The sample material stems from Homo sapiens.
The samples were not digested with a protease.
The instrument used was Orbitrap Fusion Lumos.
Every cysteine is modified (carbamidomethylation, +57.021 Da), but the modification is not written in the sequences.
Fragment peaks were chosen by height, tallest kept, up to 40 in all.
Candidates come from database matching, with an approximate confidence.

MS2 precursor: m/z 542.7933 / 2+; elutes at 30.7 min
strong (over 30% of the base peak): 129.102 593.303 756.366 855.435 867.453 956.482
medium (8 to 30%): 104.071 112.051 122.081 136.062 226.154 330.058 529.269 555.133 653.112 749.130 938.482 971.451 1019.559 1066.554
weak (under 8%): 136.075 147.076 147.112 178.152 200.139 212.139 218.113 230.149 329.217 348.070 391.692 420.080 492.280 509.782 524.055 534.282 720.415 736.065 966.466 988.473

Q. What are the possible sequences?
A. KTVYPASYR (prob. 0.99)

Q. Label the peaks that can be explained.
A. {"136.075": "imm(Y)", "212.139": "b2-18", "230.149": "b2", "329.217": "b3", "492.280": "b4", "534.282": "prec-17^2", "593.303": "y5", "756.366": "y6", "855.435": "y7", "956.482": "y8"}

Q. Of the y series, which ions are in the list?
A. y5, y6, y7 and y8.